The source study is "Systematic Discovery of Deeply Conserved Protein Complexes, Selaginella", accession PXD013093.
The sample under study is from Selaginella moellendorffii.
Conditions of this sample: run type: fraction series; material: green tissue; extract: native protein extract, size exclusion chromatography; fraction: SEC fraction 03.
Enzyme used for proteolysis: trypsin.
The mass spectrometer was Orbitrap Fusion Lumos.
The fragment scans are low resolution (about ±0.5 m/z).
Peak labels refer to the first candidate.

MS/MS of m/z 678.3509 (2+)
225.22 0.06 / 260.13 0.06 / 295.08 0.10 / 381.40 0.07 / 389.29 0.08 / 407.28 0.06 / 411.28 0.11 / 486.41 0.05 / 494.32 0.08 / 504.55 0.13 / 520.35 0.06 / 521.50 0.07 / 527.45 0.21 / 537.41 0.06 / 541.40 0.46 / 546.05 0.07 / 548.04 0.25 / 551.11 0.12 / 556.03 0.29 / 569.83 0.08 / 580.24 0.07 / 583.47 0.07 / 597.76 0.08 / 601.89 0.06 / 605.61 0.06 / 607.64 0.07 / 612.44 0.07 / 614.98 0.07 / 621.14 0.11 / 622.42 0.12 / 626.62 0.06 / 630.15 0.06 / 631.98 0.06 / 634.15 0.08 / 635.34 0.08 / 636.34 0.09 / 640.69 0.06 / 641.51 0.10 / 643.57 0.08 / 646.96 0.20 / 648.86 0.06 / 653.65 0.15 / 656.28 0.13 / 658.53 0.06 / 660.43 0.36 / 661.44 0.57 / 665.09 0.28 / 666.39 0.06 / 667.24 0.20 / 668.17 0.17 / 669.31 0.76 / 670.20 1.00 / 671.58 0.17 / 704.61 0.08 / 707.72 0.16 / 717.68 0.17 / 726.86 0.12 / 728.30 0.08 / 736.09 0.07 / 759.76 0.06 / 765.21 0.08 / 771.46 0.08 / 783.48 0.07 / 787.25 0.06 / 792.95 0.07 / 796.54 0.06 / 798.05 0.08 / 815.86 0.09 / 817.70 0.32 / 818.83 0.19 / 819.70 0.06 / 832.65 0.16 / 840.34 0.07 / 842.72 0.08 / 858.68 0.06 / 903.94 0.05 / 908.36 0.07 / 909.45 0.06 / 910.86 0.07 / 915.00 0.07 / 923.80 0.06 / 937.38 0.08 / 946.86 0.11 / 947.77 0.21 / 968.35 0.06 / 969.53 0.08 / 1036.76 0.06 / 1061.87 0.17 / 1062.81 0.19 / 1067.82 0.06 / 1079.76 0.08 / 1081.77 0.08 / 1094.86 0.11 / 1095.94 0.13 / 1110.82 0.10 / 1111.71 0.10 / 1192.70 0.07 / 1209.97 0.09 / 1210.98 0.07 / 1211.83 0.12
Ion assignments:
- p-H2O²⁺, 669.31
- y7, 817.70
- y7 iso1, 818.83
- y9, 1061.87
- y6-NH3, 653.65
- y8, 946.86
- b2, 295.08
- y5, 583.47
- y4, 486.41
Likeliest peptide: M[+15.9949]FDEFSPLLLK 99%
PTMs: oxidation on M1 | Molecular formula: C64H98N12O18S | Explained intensity: 15% | Measured neutral mass: 1354.687 Da | Residues whose order the peaks leave open: M1-F2, F5-S6, L8-K11